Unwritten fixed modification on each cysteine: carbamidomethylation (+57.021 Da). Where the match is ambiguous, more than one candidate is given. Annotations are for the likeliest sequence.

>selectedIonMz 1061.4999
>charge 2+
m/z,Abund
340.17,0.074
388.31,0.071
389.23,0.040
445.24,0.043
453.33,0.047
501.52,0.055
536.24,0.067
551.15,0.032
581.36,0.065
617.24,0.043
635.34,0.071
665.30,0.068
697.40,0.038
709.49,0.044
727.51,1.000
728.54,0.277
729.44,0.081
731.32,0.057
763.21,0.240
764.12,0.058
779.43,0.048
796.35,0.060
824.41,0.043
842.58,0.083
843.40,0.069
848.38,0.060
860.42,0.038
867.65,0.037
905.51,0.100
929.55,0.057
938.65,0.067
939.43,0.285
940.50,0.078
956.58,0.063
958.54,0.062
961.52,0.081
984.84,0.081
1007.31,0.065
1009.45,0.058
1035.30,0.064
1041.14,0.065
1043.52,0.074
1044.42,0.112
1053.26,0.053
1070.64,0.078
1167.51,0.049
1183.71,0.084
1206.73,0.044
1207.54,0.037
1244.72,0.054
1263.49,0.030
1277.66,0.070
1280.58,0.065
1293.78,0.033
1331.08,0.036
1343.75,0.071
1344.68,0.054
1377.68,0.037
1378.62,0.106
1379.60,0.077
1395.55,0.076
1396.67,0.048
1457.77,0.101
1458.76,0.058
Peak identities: 388.31 y3 | 389.23 b3 | 501.52 y4 | 536.24 b4 | 665.30 b5 | 709.49 y6-H2O | 727.51 y6 | 728.54 y6 M+1 | 779.43 b6 | 842.58 y7 | 939.43 b7 | 940.50 b7 M+1 | 956.58 y8 | 1070.64 y9 | 1183.71 y10 | 1263.49 b10-NH3 | 1280.58 b10 | 1343.75 y11 | 1344.68 y11 M+1 | 1377.68 b11-H2O | 1378.62 b11-NH3 | 1379.60 b11-NH3 M+1 | 1395.55 b11 | 1396.67 b11 M+1 | 1457.77 y12 | 1458.76 y12 M+1
Possible peptides:
1) (fo)-SICFENCLNNDPEILKK (confidence 70%)
2) S(fo)ICFENCLNNDPEILKK (confidence 15%)
These differ only in where the modification sits.
Organism: Saccharomyces cerevisiae
Observed mass: 2120.985 Da

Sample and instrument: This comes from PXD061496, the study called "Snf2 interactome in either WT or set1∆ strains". Source species: Saccharomyces cerevisiae. Sample conditions: material: Snf2-GFP affinity purification; extract: GFP nanobody pull-down, in-gel trypsin digest. Digested with trypsin. Instrument | Orbitrap Fusion. The fragment scans are low resolution (about ±0.5 m/z).